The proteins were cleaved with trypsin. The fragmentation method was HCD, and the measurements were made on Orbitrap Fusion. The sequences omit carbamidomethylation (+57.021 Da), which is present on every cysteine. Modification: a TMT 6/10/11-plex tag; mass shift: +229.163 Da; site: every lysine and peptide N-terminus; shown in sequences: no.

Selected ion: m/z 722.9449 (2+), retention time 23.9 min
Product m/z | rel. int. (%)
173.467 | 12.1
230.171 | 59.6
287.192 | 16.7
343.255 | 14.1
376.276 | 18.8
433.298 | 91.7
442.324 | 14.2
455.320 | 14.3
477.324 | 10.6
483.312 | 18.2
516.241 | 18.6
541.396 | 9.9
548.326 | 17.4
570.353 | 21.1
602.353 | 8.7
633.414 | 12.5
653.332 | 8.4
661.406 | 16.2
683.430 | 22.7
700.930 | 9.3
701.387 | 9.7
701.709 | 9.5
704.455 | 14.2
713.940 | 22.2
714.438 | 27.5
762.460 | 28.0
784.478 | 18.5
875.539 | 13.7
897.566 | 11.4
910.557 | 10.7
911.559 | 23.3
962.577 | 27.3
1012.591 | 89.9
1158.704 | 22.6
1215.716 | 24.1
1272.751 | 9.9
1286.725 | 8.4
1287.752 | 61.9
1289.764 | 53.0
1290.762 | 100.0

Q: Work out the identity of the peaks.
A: 376.276 is y1 +K | 433.298 is y2 +G | 548.326 is y3 +D | 661.406 is y4 +L | 762.460 is y5 +T | 875.539 is y6 +L | 962.577 is y7 +S | 1158.704 is y9 +PV | 287.192 is b1 +G | 483.312 is b3 +PV | 570.353 is b4 +S | 683.430 is b5 +L | 784.478 is b6 +T | 897.566 is b7 +L | 1012.591 is b8 +D | 455.320 is a3 | 713.940 is prec-H2O^2+ | 714.438 is prec-NH3^2+ | 230.171 is intact tag

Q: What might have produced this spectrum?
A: GPVSLTLDGK (very high)

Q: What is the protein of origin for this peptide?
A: FAD/NAD(P)-binding domain-containing protein (CHLRE_12g556228v5, A8JHH4), residues 208 to 217.

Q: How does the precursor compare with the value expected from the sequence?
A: With a calculated m/z of 722.9424, the error comes to +3.4 ppm.